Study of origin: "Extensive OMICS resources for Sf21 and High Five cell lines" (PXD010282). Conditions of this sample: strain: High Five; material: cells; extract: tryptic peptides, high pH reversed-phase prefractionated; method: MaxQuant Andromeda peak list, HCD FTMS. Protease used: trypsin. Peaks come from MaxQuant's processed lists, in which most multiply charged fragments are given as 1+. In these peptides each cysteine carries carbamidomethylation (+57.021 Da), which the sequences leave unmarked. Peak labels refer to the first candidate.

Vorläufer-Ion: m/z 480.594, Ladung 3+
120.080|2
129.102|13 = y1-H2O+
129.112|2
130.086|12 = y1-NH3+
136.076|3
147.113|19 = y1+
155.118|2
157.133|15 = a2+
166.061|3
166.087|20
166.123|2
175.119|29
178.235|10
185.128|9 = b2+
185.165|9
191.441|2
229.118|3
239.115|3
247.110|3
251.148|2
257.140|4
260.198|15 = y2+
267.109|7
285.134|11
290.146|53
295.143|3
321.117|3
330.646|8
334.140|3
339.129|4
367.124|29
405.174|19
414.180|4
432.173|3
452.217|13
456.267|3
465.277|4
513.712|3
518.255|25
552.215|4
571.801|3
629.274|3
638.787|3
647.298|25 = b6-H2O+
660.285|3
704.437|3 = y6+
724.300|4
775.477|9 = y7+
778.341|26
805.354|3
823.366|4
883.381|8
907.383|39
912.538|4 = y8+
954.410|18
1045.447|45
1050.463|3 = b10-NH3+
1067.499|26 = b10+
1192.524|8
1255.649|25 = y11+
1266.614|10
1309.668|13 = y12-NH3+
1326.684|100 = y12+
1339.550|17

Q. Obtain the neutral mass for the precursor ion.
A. Take the m/z, subtract 1.00728, multiply what remains by 3, and you get 1438.760 Da.

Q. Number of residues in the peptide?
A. Residue count: 13.

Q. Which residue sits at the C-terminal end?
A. Lysine, K.

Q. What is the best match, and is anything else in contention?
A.
  IANNDHATVMLLK (confidence 99%)